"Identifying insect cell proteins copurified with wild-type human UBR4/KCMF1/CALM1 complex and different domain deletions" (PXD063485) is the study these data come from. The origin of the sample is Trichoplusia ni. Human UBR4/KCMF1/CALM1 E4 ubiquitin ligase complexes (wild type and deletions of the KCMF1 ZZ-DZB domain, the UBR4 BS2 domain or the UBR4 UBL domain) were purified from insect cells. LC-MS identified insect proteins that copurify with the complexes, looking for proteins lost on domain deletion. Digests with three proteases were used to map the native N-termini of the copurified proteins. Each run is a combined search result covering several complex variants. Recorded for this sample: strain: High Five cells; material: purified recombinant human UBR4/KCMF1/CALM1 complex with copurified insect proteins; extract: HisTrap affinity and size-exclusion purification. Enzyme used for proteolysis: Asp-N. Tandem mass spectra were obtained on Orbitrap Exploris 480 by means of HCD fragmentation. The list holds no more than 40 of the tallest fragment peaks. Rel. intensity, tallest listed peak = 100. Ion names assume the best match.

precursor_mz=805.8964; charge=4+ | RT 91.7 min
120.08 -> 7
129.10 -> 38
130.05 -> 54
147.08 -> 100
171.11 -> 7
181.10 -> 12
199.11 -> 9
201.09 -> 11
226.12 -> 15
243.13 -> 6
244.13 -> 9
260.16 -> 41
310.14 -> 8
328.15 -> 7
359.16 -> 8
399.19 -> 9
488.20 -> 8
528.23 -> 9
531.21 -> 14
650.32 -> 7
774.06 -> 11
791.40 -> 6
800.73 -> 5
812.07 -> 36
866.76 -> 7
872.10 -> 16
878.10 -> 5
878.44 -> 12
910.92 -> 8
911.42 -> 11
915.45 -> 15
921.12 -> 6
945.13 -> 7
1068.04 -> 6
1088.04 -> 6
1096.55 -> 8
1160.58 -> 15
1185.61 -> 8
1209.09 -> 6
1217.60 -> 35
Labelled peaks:
* 130.05 = y1-NH3
* 147.08 = y1
* 171.11 = int(LG)
* 181.10 = int(PT-H2O)
* 199.11 = int(PT)
* 201.09 = int(EA)
* 226.12 = b2-H2O
* 243.13 = y2-NH3
* 244.13 = b2
* 260.16 = y2
* 310.14 = int(PTE-H2O)
* 328.15 = int(PTE)
* 359.16 = b3
* 399.19 = int(PTEA)
* 528.23 = int(PTEAE)
* 531.21 = b5
* 774.06 = b22^3
* 812.07 = b23^3
* 878.10 = b25^3
* 878.44 = b25^3 M+1
* 915.45 = y17-NH3^2
* 921.12 = b26^3
* 1068.04 = b20^2
* 1088.04 = b21-NH3^2
* 1096.55 = b21^2
* 1160.58 = b22^2
* 1209.09 = b23-NH3^2
* 1217.60 = b23^2
Top hit: DKDGDGTITTKELGTVM(ox)RSLGQNPTEAELQ (fairly high, 90%)
Elemental formula: C132H222N38O53S | Precursor error: -0.0 ppm | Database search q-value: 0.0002 | Protein: Calmodulin isoform X1 (LOC113505800, A0A7E5WVW2) | Residues: 25-54 | Observed mass: 3219.556 Da | Residues whose order the peaks leave open: D1-K2, G4-D5, G6-L20, P24-T25, A27-E28